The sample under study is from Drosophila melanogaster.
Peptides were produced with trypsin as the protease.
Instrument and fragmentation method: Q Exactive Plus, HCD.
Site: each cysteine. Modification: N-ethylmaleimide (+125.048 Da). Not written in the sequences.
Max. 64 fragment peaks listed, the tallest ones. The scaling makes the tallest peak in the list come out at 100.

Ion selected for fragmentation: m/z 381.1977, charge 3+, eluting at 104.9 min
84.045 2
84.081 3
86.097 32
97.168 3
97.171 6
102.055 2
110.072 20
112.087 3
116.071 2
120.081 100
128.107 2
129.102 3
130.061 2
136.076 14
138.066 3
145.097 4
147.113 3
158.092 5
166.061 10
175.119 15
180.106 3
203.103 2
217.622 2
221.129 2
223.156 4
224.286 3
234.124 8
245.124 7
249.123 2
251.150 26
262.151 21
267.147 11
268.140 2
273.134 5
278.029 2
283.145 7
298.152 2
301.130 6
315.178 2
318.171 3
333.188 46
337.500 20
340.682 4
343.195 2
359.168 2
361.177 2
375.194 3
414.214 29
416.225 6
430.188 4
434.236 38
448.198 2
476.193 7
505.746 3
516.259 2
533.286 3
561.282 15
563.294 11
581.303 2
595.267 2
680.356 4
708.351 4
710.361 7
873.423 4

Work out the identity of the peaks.
- imm L/I, 86.097
- imm H, 110.072
- imm R-17, 112.087
- imm F, 120.081
- imm Y, 136.076
- y(1)-17, 158.092
- y(1), 175.119
- y(4)^2, 217.622
- FT-28 internal, 221.129
- a(2), 223.156
- y(2)-17, 245.124
- FT internal, 249.123
- b(2), 251.150
- y(2), 262.151
- HY-28 internal, 273.134
- HY internal, 301.130
- y(3)-18, 315.178
- y(3), 333.188
- prec-18^3, 375.194
- b(3), 414.214
- y(4)-18, 416.225
- y(4), 434.236
- HYF internal, 448.198
- y(8)-18^2, 505.746
- a(4), 533.286
- b(4), 561.282
- y(5)-18, 563.294
- y(5), 581.303
- HYFF internal, 595.267
- a(5), 680.356
- b(5), 708.351
- y(6)-18, 710.361
- y(7)-18, 873.423

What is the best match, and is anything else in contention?
IHYFFTASR
Reliability: 99%
Not ruled out: -

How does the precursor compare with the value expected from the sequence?
Computed m/z 381.1978, giving -0.3 ppm error.

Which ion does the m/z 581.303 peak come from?
m/z 581.303 is due to y(5), that is, the last 5 residues (FTASR), charge 1+.